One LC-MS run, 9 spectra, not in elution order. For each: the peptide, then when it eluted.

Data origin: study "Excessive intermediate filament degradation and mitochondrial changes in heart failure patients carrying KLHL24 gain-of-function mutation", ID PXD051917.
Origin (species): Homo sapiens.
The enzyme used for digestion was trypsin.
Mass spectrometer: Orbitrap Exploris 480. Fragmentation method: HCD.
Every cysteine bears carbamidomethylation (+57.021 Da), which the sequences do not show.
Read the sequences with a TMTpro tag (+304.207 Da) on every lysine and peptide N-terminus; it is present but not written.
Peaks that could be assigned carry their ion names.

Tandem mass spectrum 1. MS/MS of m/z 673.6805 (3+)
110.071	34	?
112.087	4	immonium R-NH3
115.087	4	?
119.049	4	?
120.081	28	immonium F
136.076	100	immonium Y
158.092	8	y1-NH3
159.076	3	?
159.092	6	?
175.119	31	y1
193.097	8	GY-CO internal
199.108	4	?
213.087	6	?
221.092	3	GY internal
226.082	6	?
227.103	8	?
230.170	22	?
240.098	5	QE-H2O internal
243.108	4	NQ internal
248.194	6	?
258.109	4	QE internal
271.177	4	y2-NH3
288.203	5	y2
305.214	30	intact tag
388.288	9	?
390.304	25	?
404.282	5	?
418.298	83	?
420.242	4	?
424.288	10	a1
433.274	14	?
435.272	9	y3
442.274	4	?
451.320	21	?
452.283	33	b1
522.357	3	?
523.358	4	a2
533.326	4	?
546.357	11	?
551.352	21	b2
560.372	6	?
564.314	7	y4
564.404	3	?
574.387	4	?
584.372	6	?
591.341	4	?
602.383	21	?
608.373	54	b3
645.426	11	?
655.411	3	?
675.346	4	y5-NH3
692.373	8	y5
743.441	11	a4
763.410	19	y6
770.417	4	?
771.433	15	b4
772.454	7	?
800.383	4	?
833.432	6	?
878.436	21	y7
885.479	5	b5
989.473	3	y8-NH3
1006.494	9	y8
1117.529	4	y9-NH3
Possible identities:
1) FVGYNQQDAQEFLR (prob. 99%)
Retention time: 101.1 min

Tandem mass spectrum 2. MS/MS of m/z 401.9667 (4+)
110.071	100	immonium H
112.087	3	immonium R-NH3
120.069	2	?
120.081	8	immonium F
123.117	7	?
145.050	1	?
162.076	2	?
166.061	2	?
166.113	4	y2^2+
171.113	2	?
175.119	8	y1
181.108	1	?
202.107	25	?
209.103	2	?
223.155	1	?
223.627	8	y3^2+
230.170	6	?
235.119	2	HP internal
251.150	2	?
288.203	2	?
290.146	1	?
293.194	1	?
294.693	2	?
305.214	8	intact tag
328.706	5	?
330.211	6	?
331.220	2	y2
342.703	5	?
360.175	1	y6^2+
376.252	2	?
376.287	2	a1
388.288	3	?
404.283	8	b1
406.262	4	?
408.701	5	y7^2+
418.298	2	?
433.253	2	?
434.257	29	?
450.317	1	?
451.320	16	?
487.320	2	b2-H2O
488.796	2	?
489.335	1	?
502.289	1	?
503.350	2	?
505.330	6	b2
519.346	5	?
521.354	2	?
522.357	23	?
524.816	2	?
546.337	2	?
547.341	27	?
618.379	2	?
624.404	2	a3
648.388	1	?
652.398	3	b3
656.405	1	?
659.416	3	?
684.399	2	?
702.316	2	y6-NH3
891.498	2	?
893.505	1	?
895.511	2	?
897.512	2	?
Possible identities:
1) VTFHPTGDDRR (prob. 99%)
Retention time: 56.2 min

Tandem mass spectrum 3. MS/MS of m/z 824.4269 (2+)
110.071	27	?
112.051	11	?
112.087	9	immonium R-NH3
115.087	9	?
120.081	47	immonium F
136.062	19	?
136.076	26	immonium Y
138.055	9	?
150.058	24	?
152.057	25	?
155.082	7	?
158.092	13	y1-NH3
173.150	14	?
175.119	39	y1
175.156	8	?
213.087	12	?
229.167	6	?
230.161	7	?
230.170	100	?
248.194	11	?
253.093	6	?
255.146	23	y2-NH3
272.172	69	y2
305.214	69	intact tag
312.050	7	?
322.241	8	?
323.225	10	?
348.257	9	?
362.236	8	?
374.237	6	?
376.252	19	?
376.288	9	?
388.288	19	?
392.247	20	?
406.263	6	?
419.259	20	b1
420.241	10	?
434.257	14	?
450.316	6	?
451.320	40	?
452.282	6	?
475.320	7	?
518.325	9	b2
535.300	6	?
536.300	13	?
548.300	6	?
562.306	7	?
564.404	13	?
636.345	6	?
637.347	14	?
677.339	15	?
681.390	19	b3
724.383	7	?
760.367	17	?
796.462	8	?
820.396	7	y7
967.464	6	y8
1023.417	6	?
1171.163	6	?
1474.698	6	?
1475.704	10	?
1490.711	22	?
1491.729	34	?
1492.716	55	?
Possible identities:
1) NVYFAQYGEPR (prob. 99%)
Retention time: 85.1 min

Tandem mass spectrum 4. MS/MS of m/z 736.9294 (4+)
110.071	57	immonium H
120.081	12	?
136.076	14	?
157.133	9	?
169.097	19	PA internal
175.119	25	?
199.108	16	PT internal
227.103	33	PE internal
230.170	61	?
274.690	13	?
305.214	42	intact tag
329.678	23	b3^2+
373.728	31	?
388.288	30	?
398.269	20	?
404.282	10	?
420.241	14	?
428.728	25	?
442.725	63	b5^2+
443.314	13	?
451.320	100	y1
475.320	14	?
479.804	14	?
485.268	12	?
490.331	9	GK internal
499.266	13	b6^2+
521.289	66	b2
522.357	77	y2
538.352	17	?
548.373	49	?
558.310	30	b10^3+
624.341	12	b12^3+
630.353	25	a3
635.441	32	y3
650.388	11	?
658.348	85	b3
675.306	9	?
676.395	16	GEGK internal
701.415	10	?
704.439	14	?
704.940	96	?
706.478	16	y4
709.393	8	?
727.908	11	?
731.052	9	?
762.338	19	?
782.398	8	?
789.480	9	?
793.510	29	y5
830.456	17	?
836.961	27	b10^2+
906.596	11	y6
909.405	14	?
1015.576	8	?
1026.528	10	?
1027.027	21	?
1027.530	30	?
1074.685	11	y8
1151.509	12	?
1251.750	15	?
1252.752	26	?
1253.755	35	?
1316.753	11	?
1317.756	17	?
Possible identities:
1) TDHPEIGEGKPTPALSALAK (prob. 99%)
Retention time: 92.1 min

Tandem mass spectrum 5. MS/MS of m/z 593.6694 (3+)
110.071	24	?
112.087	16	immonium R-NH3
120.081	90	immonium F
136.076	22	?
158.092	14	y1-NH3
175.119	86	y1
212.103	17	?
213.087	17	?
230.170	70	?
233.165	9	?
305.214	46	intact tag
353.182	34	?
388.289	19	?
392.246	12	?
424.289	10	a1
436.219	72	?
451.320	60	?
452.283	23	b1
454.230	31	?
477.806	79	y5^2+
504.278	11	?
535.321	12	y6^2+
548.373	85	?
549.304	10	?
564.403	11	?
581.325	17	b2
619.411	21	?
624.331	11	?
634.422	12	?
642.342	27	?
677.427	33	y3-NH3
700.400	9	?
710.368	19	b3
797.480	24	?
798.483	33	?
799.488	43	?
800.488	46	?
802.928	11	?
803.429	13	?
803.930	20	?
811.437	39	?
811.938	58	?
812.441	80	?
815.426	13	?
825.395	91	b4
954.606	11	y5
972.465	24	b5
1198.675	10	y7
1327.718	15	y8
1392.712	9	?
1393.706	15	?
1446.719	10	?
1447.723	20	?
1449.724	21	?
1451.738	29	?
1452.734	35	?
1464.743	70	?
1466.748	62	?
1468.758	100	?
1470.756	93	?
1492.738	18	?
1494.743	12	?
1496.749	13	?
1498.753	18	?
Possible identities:
1) FEEDFISKR (prob. 99%)
Retention time: 91.4 min

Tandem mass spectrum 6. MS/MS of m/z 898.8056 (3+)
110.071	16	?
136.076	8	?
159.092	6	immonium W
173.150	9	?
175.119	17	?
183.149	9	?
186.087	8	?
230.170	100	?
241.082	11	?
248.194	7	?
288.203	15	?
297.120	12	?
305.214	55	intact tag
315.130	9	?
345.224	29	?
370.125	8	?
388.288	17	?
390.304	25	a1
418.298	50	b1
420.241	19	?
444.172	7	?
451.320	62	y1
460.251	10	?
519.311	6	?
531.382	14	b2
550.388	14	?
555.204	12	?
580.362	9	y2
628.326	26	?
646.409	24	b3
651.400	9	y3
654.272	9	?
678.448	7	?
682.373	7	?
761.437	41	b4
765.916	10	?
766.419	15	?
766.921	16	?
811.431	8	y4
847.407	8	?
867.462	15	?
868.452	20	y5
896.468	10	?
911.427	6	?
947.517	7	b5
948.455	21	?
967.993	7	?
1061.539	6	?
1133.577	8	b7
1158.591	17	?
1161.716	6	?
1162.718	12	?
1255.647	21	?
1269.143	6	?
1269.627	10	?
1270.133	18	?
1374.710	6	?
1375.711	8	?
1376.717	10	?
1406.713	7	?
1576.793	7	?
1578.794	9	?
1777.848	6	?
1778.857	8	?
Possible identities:
1) ILDDWGETCKGCAEK (prob. 99%)
Likely also present: DVYVDSKDPVSSLQVK (3+), giving b2 519.311, y2 550.388, y3 678.448, b3 682.373, b5 896.468, y8 1161.716
Retention time: 97.8 min

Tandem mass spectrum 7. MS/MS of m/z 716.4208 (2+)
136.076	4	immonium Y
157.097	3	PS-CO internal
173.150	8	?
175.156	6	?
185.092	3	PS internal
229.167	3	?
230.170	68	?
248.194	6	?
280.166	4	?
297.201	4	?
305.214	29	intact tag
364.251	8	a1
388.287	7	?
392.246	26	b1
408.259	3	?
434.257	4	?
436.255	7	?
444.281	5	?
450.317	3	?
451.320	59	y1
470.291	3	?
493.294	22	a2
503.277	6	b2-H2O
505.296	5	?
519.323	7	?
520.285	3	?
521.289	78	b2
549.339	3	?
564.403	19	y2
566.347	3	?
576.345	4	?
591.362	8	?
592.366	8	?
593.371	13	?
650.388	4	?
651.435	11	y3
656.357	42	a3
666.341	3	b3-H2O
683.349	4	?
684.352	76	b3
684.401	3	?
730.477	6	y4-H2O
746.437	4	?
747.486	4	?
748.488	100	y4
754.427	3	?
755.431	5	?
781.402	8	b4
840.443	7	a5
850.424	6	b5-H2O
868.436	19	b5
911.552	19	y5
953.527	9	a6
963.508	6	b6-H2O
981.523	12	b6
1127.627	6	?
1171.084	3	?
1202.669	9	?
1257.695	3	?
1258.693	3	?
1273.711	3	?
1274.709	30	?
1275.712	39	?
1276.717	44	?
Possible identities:
1) SEYPSIK (prob. 99%)
Retention time: 77.0 min

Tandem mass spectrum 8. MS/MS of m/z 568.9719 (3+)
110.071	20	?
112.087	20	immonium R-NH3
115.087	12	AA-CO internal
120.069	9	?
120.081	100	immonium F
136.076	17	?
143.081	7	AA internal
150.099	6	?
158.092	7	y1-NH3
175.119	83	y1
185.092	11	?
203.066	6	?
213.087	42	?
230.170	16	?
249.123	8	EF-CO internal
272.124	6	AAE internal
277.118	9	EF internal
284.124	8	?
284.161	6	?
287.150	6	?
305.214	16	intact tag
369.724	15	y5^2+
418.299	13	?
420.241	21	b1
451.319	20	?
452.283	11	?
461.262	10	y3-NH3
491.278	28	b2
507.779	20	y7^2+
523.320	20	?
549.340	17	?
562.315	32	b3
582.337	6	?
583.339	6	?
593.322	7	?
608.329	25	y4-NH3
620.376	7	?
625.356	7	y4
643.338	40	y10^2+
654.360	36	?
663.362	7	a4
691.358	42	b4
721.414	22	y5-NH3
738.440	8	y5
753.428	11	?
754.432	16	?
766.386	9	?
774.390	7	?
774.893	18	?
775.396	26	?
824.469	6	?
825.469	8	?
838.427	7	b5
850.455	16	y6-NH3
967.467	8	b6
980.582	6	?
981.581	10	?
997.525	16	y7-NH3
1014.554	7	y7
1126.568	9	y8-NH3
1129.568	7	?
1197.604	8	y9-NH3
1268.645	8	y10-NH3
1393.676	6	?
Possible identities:
1) DAAEFELFFRR (prob. 99%)
Retention time: 110.1 min

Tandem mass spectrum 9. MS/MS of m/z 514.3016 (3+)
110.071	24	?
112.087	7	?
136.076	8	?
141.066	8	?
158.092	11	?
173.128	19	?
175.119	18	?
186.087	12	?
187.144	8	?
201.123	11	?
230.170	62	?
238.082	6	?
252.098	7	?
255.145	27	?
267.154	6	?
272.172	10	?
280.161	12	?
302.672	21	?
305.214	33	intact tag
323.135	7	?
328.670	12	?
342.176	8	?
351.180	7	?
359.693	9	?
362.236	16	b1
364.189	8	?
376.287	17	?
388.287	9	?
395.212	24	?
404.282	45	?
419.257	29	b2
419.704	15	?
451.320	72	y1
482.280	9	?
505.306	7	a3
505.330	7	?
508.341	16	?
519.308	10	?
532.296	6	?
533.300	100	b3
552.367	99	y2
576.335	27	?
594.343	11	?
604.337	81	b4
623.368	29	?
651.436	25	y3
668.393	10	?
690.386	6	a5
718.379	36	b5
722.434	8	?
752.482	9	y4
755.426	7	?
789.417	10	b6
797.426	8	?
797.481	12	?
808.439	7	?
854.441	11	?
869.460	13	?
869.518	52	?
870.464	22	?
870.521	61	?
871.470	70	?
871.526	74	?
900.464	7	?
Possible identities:
1) GGNANATVTK (prob. 99%)
Retention time: 56.9 min